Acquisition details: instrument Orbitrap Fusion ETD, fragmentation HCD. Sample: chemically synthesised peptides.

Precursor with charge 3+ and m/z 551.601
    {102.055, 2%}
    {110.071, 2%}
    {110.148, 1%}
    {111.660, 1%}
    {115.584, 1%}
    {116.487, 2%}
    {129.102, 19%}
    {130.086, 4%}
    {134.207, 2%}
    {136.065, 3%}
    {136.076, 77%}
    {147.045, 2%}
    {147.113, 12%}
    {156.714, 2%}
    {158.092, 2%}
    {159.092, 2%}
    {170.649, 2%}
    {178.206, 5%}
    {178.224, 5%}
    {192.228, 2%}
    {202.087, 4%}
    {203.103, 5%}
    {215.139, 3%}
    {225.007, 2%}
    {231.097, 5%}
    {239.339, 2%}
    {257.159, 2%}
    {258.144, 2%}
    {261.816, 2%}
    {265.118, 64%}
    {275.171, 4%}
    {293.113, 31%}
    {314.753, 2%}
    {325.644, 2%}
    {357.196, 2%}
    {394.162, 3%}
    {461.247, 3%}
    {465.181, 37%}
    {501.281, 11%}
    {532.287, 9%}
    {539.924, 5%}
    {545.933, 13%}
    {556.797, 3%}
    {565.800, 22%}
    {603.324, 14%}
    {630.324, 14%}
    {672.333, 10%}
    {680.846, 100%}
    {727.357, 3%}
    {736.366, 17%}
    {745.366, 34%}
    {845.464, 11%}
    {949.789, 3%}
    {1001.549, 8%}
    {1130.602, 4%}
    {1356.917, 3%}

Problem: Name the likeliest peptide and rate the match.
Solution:
1. YETEEGVNKAAWQK, 99%

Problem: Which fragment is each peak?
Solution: 680.85 (y_12^2) | 136.08 (imm. Y) | 265.12 (a_2) | 745.37 (y_13^2) | 293.11 (b_2) | 565.80 (y_10^2) | 129.10 (y_1-H2O) | 736.37 (y_13-H2O^2) | 630.32 (y_11^2) | 603.32 (y_5) | 147.11 (y_1) | 845.46 (y_7) | 501.28 (y_9^2) | 672.33 (y_12-NH3^2) | 532.29 (y_4) | 1001.55 (y_9) | 231.10 (int ET) | 203.10 (int ET-CO) | 130.09 (y_1-NH3) | 1130.60 (y_10) | 275.17 (y_2) | 556.80 (y_10-H2O^2) | 461.25 (y_3) | 394.16 (b_3) | 257.16 (y_2-H2O) | 258.14 (y_2-NH3) | 159.09 (imm. W) | 102.06 (imm. E)